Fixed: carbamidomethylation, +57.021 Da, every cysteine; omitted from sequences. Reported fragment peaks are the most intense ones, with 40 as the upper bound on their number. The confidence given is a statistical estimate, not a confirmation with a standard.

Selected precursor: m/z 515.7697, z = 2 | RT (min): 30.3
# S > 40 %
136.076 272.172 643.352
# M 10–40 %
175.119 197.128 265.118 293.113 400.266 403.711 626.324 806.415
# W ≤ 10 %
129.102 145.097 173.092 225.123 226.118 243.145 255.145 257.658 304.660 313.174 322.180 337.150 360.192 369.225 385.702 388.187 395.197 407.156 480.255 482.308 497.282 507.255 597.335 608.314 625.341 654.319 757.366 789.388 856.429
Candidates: {"(-17.03)-QLYENKPR": "confident, 99%"}
Modified residues: cyclisation to pyroglutamate on the N-terminus | Molecular formula: C46H71N13O14 | Monoisotopic mass: 1029.5243 Da | Precursor mass error: +0.5 ppm | Intensity explained: 86% | Taxon: Homo sapiens | Precursor neutral mass: 1029.525 Da | Stretches of unproven order: Q1-L2
Fragment ions: 136.076 is Imm-Y; 272.172 is y2+; 643.352 is y5+; 197.128 is a2+; 806.415 is y6+; 400.266 is y3+; 175.119 is y1+; 403.711 is y6++; 293.113 is YE internal; 626.324 is y5-NH3+; 265.118 is YE-CO internal; 313.174 is y5-H2O++; 497.282 is y4-NH3+; 625.341 is y5-H2O+; 388.187 is b3+; 255.145 is y2-NH3+; 257.658 is y4++; 507.255 is precursor-NH3++; 395.197 is y6-NH3++; 243.145 is NK internal; 360.192 is a3+; 789.388 is y6-NH3+; 225.123 is b2+; 322.180 is y5++; 407.156 is YEN internal

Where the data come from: Source species: Homo sapiens. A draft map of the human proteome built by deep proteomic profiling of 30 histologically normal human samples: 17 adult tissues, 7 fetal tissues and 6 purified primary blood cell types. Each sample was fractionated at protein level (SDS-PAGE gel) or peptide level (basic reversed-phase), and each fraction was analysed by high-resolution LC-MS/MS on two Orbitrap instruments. Sample conditions: clinical group: histologically normal; time: fetal; material: gut; extract: basic reversed-phase peptide fractionation; method: basic reversed-phase fractionation, LTQ Orbitrap Elite; fraction: 21. Proteins were digested with trypsin. For these spectra the fragmentation method was HCD.